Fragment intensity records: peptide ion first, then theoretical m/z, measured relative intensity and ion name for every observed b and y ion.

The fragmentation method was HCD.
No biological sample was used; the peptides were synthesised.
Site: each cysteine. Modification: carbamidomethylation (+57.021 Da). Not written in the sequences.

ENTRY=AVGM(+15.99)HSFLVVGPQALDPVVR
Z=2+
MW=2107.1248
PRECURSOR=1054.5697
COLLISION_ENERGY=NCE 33
m/z 470.309 I 1.00 y4
m/z 1051.589 I 0.47 y10
m/z 1150.658 I 0.37 y11
m/z 1249.726 I 0.25 y12
m/z 1362.810 I 0.17 y13
m/z 1596.911 I 0.16 y15
m/z 994.568 I 0.14 y9
m/z 1509.879 I 0.13 y14
m/z 859.413 I 0.13 b8
m/z 958.482 I 0.11 b9
m/z 175.119 I 0.10 y1
m/z 1057.550 I 0.07 b10
m/z 512.229 I 0.07 b5
m/z 746.329 I 0.06 b7
m/z 228.134 I 0.05 b3
m/z 375.170 I 0.05 b4
m/z 599.261 I 0.04 b6
m/z 171.113 I 0.03 b2
m/z 585.336 I 0.03 y5
m/z 1733.970 I 0.02 y16
m/z 867.489 I 0.02 y16^2
m/z 1638.831 I 0.02 b16
m/z 769.457 I 0.02 y7

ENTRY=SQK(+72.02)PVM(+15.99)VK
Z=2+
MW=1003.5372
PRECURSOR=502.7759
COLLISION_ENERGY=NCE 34
m/z 589.338 I 1.00 y5
m/z 789.454 I 0.39 y6
m/z 216.098 I 0.31 b2
m/z 416.214 I 0.25 b3
m/z 393.217 I 0.19 y3
m/z 395.231 I 0.09 y6^2
m/z 492.285 I 0.08 y4
m/z 147.113 I 0.07 y1
m/z 246.181 I 0.05 y2
m/z 295.173 I 0.02 y5^2
m/z 459.260 I 0.01 y7^2
m/z 612.335 I 0.01 b5
m/z 380.189 I 0.01 b6^2
m/z 759.371 I 0.01 b6
m/z 858.439 I 0.01 b7
m/z 513.267 I 0.01 b4

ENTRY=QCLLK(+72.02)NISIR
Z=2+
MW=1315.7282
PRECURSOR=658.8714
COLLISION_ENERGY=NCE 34
m/z 602.362 I 1.00 y5
m/z 802.478 I 0.97 y6
m/z 175.119 I 0.90 y1
m/z 915.562 I 0.71 y7
m/z 1028.646 I 0.56 y8
m/z 375.235 I 0.36 y3
m/z 288.203 I 0.30 y2
m/z 488.319 I 0.23 y4

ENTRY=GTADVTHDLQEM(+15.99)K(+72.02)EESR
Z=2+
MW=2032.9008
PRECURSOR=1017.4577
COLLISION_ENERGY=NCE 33
m/z 262.151 I 1.00 y2
m/z 345.140 I 0.98 b4
m/z 797.342 I 0.91 b8
m/z 1352.600 I 0.68 y10
m/z 175.119 I 0.56 y1
m/z 910.427 I 0.55 b9
m/z 1237.573 I 0.52 y9
m/z 745.333 I 0.47 y11^2
m/z 520.236 I 0.41 y4
m/z 391.194 I 0.41 y3
m/z 682.315 I 0.40 b7
m/z 720.352 I 0.39 y5
m/z 795.857 I 0.39 y12^2
m/z 1590.706 I 0.36 y12
m/z 1124.489 I 0.34 y8
m/z 1489.659 I 0.31 y11
m/z 1167.528 I 0.29 b11
m/z 996.430 I 0.29 y7
m/z 444.209 I 0.27 b5
m/z 584.267 I 0.26 b11^2
m/z 938.423 I 0.26 y15^2
m/z 1038.485 I 0.23 b10
m/z 159.076 I 0.23 b2
m/z 545.257 I 0.21 b6
m/z 867.388 I 0.20 y6

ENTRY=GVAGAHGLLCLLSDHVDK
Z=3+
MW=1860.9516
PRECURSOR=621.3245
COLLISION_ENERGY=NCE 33
m/z 700.326 I 1.00 y6
m/z 813.410 I 0.81 y7
m/z 936.472 I 0.56 b10
m/z 776.441 I 0.46 b9
m/z 853.438 I 0.38 y16^2
m/z 498.267 I 0.36 y4
m/z 157.097 I 0.36 b2
m/z 926.494 I 0.34 y8
m/z 663.357 I 0.31 b8
m/z 1049.556 I 0.28 b11
m/z 1086.525 I 0.23 y9
m/z 613.294 I 0.17 y5
m/z 262.140 I 0.17 y2
m/z 361.208 I 0.16 y3
m/z 1369.714 I 0.15 y12
m/z 147.113 I 0.14 y1
m/z 753.890 I 0.13 y13^2
m/z 407.209 I 0.12 y7^2
m/z 1199.609 I 0.11 y10
m/z 493.252 I 0.09 b6
m/z 468.740 I 0.08 b10^2
m/z 817.920 I 0.08 y15^2
m/z 550.273 I 0.07 b7
m/z 350.667 I 0.07 y6^2
m/z 228.134 I 0.06 b3
m/z 858.430 I 0.04 b17^2
m/z 1364.699 I 0.04 b14
m/z 1312.693 I 0.04 y11
m/z 751.383 I 0.04 b15^2
m/z 388.724 I 0.03 b9^2
m/z 789.409 I 0.03 y14^2
m/z 249.637 I 0.03 y4^2
m/z 800.917 I 0.02 b16^2
m/z 463.751 I 0.02 y8^2
m/z 285.156 I 0.02 b4
m/z 1162.640 I 0.02 b12
m/z 543.766 I 0.02 y9^2
m/z 525.282 I 0.02 b11^2
m/z 356.193 I 0.01 b5
m/z 181.108 I 0.01 y3^2

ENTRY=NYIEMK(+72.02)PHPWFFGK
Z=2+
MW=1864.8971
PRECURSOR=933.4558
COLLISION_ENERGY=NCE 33
m/z 781.403 I 1.00 y6
m/z 1015.515 I 0.71 y8
m/z 278.114 I 0.57 b2
m/z 391.198 I 0.54 b3
m/z 1475.714 I 0.31 y11
m/z 498.271 I 0.30 y4
m/z 1346.671 I 0.28 y10
m/z 147.113 I 0.28 y1
m/z 204.134 I 0.24 y2
m/z 351.203 I 0.19 y3
m/z 520.240 I 0.17 b4
m/z 684.350 I 0.17 y5
m/z 1215.631 I 0.15 y9
m/z 1588.798 I 0.14 y12
m/z 918.462 I 0.08 y7

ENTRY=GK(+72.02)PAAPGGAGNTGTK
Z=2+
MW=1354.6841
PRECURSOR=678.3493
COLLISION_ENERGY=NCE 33
m/z 258.145 I 1.00 b2
m/z 859.427 I 0.66 y10
m/z 147.113 I 0.31 y1
m/z 1098.554 I 0.25 y13
m/z 430.217 I 0.10 y10^2
m/z 930.464 I 0.07 y11
m/z 762.374 I 0.06 y9
m/z 465.736 I 0.06 y11^2
m/z 549.781 I 0.06 y13^2
m/z 1001.501 I 0.05 y12
m/z 497.272 I 0.04 b5
m/z 248.160 I 0.04 y2

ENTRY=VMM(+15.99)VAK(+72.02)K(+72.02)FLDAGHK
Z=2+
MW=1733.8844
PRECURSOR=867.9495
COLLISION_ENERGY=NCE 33
m/z 1258.679 I 1.00 y10
m/z 378.152 I 0.80 b3
m/z 1187.642 I 0.69 y9
m/z 987.526 I 0.67 y8
m/z 787.410 I 0.59 y7
m/z 412.230 I 0.53 y4
m/z 1357.747 I 0.50 y11
m/z 527.257 I 0.38 y5
m/z 640.341 I 0.25 y6
m/z 231.116 I 0.24 b2
m/z 341.193 I 0.24 y3
m/z 548.257 I 0.14 b5
m/z 477.220 I 0.14 b4
m/z 752.895 I 0.13 y12^2
m/z 147.113 I 0.13 y1
m/z 284.172 I 0.12 y2
m/z 1504.783 I 0.09 y12
m/z 629.843 I 0.08 y10^2
m/z 818.415 I 0.06 y13^2
m/z 748.373 I 0.05 b6
m/z 594.325 I 0.04 y9^2
m/z 679.377 I 0.04 y11^2
m/z 1095.558 I 0.02 b8

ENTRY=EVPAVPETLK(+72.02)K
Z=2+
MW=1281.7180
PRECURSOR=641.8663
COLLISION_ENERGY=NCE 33
m/z 787.456 I 1.00 y6
m/z 1054.614 I 0.18 y9
m/z 886.524 I 0.13 y7
m/z 527.811 I 0.13 y9^2
m/z 957.562 I 0.09 y8
m/z 347.229 I 0.08 y2
m/z 394.232 I 0.07 y6^2
m/z 561.361 I 0.07 y4
m/z 229.118 I 0.05 b2
m/z 397.208 I 0.05 b4
m/z 443.766 I 0.04 y7^2
m/z 147.113 I 0.03 y1
m/z 460.313 I 0.03 y3
m/z 690.403 I 0.02 y5
m/z 496.277 I 0.01 b5
m/z 326.171 I 0.01 b3
m/z 593.329 I 0.01 b6